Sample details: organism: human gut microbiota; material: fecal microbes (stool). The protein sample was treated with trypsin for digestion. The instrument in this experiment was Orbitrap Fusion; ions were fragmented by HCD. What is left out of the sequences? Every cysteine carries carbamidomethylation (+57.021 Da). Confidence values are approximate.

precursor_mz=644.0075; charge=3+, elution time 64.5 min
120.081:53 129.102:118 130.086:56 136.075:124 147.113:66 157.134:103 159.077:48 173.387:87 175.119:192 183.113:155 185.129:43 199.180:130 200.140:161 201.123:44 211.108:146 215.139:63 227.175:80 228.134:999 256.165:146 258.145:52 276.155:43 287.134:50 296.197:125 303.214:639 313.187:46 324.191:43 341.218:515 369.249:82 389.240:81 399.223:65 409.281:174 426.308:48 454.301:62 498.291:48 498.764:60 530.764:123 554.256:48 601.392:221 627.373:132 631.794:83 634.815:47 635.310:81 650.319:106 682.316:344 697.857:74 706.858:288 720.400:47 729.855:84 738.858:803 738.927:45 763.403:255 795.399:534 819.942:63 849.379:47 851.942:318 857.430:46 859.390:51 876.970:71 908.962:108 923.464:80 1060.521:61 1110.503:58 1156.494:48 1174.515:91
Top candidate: LNLIITSDHGM(ox)TTVDKR 0.99
Elemental formula: C81H140N24O28S
Intensity explained: 72%
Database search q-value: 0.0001
Peak annotations: 175.119 (y1), 183.113 (int TV-H2O), 199.180 (int LI-CO), 200.140 (a2), 201.123 (int TV), 211.108 (b2-NH3), 215.139 (int IT), 227.175 (int LI), 228.134 (b2), 303.214 (y2), 324.191 (b3-NH3), 341.218 (b3), 426.308 (a4), 454.301 (b4), 498.764 (y9-CH4SO++), 530.764 (y9++), 631.794 (y11++), 650.319 (y12-CH4SO++), 682.316 (y12++), 706.858 (y13-CH4SO++), 729.855 (y13-H2O++), 738.858 (y13++), 763.403 (y14-CH4SO++), 795.399 (y14++), 819.942 (y15-CH4SO++), 851.942 (y15++), 876.970 (y16-CH4SO++), 908.962 (y16++), 923.464 (y8), 1060.521 (y9)